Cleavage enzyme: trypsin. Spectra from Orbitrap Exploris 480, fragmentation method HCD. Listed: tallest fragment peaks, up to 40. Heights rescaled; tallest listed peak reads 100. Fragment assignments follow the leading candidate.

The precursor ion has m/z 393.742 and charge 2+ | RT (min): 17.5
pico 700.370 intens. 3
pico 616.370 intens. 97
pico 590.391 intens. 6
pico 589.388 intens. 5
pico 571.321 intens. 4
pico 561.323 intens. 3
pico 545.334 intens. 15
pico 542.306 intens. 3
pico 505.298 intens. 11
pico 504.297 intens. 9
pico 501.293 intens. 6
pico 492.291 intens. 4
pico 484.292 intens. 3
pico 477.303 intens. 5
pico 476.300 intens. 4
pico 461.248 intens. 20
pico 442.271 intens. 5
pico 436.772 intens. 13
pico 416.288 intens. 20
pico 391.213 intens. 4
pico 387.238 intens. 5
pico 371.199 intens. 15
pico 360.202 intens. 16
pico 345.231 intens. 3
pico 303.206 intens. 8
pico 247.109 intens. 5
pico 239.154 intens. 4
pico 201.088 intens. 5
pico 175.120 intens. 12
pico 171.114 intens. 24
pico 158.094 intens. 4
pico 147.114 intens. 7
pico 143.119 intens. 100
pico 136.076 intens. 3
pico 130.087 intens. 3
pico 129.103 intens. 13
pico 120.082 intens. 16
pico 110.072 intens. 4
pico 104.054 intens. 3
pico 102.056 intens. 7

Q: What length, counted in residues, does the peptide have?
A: Residues: 8.

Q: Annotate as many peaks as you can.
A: immonium E at 102.056, y1-H2O at 129.103, y1-NH3 at 130.087, a2 at 143.119, y1 at 147.114, b2 at 171.114, int AE at 201.088, y3 at 303.206, b4 at 371.199, y4 at 416.288, y5 at 545.334, y6 at 616.370

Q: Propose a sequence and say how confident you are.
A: GLAELGVK 95%
Likely also present: SRFILVTGGAR [z=3] - y1 at 175.120, y4 at 360.202, b3 at 391.213, y5 at 461.248, b4 at 504.297